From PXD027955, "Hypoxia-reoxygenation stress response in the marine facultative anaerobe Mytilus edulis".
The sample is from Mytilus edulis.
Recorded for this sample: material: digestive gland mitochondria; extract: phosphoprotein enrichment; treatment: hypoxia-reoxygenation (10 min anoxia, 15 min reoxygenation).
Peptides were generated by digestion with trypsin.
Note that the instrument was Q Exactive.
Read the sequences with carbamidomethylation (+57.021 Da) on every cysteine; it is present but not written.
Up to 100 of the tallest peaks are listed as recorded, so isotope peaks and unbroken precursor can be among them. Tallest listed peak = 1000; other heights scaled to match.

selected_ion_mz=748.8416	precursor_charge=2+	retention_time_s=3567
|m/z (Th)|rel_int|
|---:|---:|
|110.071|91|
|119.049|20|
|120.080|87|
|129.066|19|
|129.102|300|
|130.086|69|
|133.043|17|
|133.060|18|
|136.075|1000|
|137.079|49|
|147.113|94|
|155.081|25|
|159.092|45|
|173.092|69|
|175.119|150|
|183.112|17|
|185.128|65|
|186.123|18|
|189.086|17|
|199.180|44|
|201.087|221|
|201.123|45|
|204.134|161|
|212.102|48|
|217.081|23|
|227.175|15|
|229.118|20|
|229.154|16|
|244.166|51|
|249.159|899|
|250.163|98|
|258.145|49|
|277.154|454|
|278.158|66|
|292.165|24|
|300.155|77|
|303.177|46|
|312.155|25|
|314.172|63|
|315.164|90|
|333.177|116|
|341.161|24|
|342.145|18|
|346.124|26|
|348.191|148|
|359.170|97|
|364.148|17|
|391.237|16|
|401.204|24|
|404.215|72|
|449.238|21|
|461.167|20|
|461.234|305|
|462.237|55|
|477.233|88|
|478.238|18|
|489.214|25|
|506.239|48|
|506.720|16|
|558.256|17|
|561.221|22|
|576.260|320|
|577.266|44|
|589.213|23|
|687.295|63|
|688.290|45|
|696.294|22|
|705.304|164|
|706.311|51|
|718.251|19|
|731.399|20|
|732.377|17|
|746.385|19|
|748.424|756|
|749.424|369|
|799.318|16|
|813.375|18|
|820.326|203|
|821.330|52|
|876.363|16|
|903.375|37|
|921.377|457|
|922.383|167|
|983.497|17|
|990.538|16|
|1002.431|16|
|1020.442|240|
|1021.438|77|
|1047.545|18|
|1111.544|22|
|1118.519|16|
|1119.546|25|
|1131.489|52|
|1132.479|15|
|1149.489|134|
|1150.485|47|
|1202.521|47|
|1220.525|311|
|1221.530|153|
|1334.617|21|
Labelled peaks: 147.113 y1 +K | 204.134 y2 +G | 333.177 y3 +E | 404.215 y4 +A | 461.234 y5 +G | 576.260 y6 +D | 705.304 y7 +E | 820.326 y8 +D | 921.377 y9 +T | 1020.442 y10 +V | 1149.489 y11 +E | 1220.525 y12 +A | 277.154 b2 +YL | 348.191 b3 +A | 477.233 b4 +E | 129.102 y1-H2O | 130.086 y1-NH3 | 186.123 y2-H2O | 315.164 y3-H2O | 558.256 y6-H2O | 687.295 y7-H2O | 903.375 y9-H2O | 1002.431 y10-H2O | 1202.521 y12-H2O | 249.159 a2 | 449.238 a4 | 129.066 int. GA | 173.092 int. AE-CO | 183.112 int. VT-H2O | 185.128 int. LA | 189.086 int. TD-CO | 201.087 int. AE | 201.123 int. VT | 217.081 int. TD | 229.118 int. EV | 300.155 int. AEV | 314.172 int. LAE | 346.124 int. TDE | 401.204 int. AEVT | 136.075 Y immonium | 137.079 Y immonium M+1 | 250.163 a2 M+1 | 278.158 b2 M+1 | 462.237 y5 M+1 | 478.238 b4 M+1 | 577.266 y6 M+1 | 706.311 y7 M+1 | 821.330 y8 M+1 | 922.383 y9 M+1 | 1021.438 y10 M+1 | 1150.485 y11 M+1 | 1221.530 y12 M+1
Possible peptides:
1. YLAEVTDEDGAEGK (secure)
Mods: none | Monoisotopic mass: 1495.6678 Da | Intensity explained: 74% | Backbone bonds with an ion: 12 of 13 | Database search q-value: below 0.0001 | Protein match: YWHAB_Q_Z (MEDL_691, A0A8S3PR18) | Residues: 140-153